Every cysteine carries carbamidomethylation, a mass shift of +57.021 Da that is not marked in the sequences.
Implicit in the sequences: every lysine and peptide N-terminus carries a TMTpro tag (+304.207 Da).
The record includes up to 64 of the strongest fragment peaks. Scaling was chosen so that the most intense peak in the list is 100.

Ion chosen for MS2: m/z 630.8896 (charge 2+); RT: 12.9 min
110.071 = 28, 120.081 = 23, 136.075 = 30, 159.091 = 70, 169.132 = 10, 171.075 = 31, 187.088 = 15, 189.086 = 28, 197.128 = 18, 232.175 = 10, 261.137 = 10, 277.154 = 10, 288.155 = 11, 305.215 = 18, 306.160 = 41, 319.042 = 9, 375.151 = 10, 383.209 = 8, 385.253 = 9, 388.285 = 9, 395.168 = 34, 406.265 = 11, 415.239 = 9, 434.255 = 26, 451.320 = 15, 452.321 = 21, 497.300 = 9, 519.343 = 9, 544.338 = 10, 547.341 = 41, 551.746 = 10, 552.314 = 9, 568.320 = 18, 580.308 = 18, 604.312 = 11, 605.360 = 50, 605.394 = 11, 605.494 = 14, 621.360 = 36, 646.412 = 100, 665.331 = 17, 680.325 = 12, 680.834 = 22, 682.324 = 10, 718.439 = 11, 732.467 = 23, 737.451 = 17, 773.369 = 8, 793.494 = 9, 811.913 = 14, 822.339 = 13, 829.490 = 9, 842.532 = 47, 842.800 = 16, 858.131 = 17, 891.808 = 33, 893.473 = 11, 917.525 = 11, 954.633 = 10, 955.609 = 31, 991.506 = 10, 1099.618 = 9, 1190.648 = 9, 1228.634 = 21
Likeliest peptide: EIVPVLVST
Match confidence: 0.95
Calculated monoisotopic mass: 1259.7661 Da | Bond coverage: 5 of 8 | Protein match: Acetyl-CoA acetyltransferase, cytosolic (ACAT2, Q9BWD1) | Species: Homo sapiens | Precursor neutral mass: 1259.765 Da | Cleavage: one end was not made by the enzyme
Fragment annotation:
110.071 = 28 ?, 120.081 = 23 ?, 136.075 = 30 ?, 159.091 = 70 ?, 169.132 = 10 ?, 171.075 = 31 ?, 187.088 = 15 ?, 189.086 = 28 y2-H2O+, 197.128 = 18 ?, 232.175 = 10 ?, 261.137 = 10 ?, 277.154 = 10 ?, 288.155 = 11 y3-H2O+, 305.215 = 18 tag ion, 306.160 = 41 y3+, 319.042 = 9 ?, 375.151 = 10 ?, 383.209 = 8 ?, 385.253 = 9 ?, 388.285 = 9 ?, 395.168 = 34 ?, 406.265 = 11 a1+, 415.239 = 9 ?, 434.255 = 26 b1+, 451.320 = 15 ?, 452.321 = 21 ?, 497.300 = 9 ?, 519.343 = 9 a2+, 544.338 = 10 ?, 547.341 = 41 b2+, 551.746 = 10 ?, 552.314 = 9 ?, 568.320 = 18 ?, 580.308 = 18 ?, 604.312 = 11 ?, 605.360 = 50 ?, 605.394 = 11 ?, 605.494 = 14 ?, 621.360 = 36 ?, 646.412 = 100 b3+, 665.331 = 17 ?, 680.325 = 12 ?, 680.834 = 22 ?, 682.324 = 10 ?, 718.439 = 11 ?, 732.467 = 23 ?, 737.451 = 17 ?, 773.369 = 8 ?, 793.494 = 9 ?, 811.913 = 14 ?, 822.339 = 13 ?, 829.490 = 9 ?, 842.532 = 47 b5+, 842.800 = 16 ?, 858.131 = 17 ?, 891.808 = 33 ?, 893.473 = 11 ?, 917.525 = 11 ?, 954.633 = 10 ?, 955.609 = 31 b6+, 991.506 = 10 ?, 1099.618 = 9 ?, 1190.648 = 9 ?, 1228.634 = 21 ?

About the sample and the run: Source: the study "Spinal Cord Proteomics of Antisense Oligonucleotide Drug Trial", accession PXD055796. Sampled organism(s): Homo sapiens. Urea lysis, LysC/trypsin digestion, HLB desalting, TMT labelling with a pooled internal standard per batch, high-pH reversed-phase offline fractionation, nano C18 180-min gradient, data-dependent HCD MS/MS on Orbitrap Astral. Sample conditions: run type: fraction series; material: spinal cord tissue; extract: high-pH reversed-phase peptide fraction; fraction: 87. Digestion was done with trypsin. The fragmentation method was HCD, and the measurements were made on Orbitrap Astral.